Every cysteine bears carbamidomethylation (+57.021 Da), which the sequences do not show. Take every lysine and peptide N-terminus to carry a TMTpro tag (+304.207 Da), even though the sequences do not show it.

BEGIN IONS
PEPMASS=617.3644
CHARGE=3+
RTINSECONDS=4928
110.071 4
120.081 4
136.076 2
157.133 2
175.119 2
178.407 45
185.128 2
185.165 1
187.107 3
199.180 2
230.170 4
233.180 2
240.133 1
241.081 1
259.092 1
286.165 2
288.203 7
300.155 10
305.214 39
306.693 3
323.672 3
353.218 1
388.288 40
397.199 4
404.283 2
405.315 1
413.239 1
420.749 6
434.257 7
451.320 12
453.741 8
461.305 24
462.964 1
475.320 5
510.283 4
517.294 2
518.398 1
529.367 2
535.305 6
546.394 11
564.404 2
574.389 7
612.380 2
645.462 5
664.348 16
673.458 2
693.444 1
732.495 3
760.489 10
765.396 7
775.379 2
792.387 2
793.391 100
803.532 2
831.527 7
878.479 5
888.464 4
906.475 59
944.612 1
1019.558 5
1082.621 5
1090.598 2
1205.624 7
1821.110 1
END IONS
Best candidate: unidentified

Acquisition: The biological source of the sample is Homo sapiens. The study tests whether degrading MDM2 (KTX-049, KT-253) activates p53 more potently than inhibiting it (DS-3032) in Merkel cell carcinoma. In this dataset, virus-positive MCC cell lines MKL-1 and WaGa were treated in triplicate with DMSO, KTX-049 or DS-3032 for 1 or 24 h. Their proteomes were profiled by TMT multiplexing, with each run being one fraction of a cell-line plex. Protease for the digest: trypsin. Which instrument and fragmentation? Orbitrap Fusion Lumos and HCD.